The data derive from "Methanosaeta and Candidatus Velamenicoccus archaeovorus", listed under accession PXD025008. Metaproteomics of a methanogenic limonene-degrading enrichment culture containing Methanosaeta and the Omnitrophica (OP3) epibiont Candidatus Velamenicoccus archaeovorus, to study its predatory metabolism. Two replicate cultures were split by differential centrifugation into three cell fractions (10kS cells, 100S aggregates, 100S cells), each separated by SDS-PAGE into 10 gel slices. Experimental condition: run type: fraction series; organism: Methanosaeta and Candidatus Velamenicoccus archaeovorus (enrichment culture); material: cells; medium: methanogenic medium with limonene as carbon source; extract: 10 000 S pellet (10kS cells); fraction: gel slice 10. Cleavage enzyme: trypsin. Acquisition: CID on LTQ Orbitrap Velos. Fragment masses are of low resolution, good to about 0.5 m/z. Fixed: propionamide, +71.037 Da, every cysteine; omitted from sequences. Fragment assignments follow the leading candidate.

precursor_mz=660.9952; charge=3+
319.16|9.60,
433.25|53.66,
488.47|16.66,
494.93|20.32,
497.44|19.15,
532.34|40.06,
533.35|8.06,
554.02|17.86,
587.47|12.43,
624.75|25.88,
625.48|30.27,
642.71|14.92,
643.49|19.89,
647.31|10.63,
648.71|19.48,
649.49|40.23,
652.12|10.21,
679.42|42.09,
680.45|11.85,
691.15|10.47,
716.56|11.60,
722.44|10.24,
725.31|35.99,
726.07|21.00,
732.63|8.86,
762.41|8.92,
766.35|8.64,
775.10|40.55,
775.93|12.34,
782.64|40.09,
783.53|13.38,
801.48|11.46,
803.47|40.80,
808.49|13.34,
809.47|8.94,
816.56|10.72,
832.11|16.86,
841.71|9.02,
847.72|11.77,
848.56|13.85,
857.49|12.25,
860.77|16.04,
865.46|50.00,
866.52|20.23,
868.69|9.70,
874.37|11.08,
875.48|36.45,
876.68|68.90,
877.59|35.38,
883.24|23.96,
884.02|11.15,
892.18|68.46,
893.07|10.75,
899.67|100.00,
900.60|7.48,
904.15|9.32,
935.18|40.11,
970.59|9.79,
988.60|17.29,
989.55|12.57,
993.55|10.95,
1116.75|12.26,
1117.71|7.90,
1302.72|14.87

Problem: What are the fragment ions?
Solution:
m/z 319.16: y3
m/z 433.25: y4
m/z 532.34: y5
m/z 679.42: y6
m/z 808.49: y7
m/z 865.46: y8
m/z 993.55: y9
m/z 497.44: y9 2+
m/z 554.02: y10 2+
m/z 732.63: y13 2+
m/z 841.71: y15 2+
m/z 892.18: y16 2+
m/z 647.31: b6
m/z 762.41: b7
m/z 875.48: b8
m/z 988.60: b9
m/z 494.93: b9 2+
m/z 1116.75: b10
m/z 587.47: b11 2+
m/z 1302.72: b12
m/z 652.12: b12 2+
m/z 725.31: b13 2+
m/z 775.10: b14 2+
m/z 832.11: b15 2+
m/z 860.77: b16 2+
m/z 904.15: b17 2+
m/z 488.47: y9-H2O 2+
m/z 857.49: b8-H2O
m/z 716.56: b13-H2O 2+
m/z 533.35: y5 M+1
m/z 680.45: y6 M+1
m/z 809.47: y7 M+1
m/z 866.52: y8 M+1
m/z 989.55: b9 M+1
m/z 1117.71: b10 M+1

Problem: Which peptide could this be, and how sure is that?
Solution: VVTMSEDILQGEFVNGSR - firm, 99%

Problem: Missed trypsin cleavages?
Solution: Zero.